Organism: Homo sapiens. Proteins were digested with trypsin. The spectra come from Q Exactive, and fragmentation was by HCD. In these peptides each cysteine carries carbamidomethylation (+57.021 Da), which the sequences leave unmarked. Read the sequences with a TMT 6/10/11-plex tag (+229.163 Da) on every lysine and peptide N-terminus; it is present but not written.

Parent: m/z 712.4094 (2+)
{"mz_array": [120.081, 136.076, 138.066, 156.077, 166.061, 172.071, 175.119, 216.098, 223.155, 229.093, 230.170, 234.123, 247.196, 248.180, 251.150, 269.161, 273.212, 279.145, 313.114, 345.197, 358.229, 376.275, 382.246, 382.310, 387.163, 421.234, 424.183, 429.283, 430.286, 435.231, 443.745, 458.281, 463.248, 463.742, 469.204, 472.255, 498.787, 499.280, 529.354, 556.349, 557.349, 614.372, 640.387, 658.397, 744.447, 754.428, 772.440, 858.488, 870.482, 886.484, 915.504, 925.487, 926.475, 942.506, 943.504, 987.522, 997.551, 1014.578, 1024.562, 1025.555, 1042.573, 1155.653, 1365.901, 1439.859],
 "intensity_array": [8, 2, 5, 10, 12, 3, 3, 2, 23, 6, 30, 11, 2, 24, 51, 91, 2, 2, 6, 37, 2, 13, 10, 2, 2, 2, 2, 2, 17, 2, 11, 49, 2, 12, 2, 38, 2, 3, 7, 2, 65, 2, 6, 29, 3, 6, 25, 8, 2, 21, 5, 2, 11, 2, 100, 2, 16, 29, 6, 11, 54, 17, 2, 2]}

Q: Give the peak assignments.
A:
269.161,y2
382.246,y3
345.197,b1
458.281,b2
557.349,b3
658.397,b4
772.440,b5
886.484,b6
943.504,b7
1042.573,b8
1155.653,b9
251.150,y2-18
640.387,b4-18
754.428,b5-18
925.487,b7-18
926.475,b7-17
1024.562,b8-18
1025.555,b8-17
430.286,a2
529.354,a3
744.447,a5
858.488,a6
915.504,a7
1014.578,a8
172.071,int NG
216.098,int TN
229.093,int NN
387.163,int TNNG
230.170,intact tag

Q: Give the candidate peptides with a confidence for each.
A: DIVTNNGVIHL
Assignment confidence: secure, 99%

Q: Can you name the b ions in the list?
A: b1, b2, b3, b4, b5, b6, b7, b8 and b9.

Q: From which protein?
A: Periostin (POSTN, Q15063), residues 350 to 360.